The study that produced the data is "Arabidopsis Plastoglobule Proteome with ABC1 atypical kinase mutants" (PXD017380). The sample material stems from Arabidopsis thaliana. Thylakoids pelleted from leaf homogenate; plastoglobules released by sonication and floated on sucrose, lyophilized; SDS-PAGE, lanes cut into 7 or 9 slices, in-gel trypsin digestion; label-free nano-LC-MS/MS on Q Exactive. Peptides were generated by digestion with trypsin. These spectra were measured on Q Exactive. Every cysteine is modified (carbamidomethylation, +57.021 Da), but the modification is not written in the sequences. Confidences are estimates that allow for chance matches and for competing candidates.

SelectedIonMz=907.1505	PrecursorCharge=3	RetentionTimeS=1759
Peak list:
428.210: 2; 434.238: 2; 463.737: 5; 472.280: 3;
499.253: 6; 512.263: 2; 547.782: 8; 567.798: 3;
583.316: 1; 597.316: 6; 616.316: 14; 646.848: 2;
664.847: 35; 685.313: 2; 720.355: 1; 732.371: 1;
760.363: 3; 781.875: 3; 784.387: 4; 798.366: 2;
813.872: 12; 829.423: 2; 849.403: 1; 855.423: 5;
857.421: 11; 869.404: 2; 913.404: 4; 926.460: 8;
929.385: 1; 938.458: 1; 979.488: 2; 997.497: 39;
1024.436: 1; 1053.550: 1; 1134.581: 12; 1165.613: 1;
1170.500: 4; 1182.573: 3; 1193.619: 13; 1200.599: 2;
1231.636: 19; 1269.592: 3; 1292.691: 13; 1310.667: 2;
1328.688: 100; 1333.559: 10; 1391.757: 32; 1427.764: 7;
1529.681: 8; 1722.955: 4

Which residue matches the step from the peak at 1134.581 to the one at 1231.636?
Measured gap 97.055 versus residue mass 97.053: a match to proline (P).

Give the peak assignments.
472.280 → y4
938.458 → y8
1134.581 → y10
567.798 → y10 2+
1231.636 → y11
616.316 → y11 2+
1328.688 → y12
664.847 → y12 2+
1427.764 → y13
1722.955 → y16
685.313 → b7
784.387 → b8
855.423 → b9
428.210 → b9 2+
926.460 → b10
463.737 → b10 2+
997.497 → b11
499.253 → b11 2+
547.782 → b12 2+
1193.619 → b13
597.316 → b13 2+
1292.691 → b14
646.848 → b14 2+
1391.757 → b15
1310.667 → y12-H2O
979.488 → b11-H2O

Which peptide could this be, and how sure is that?
KPEDGSAVAAAPVVVPPPVEEAHPVEK [confident]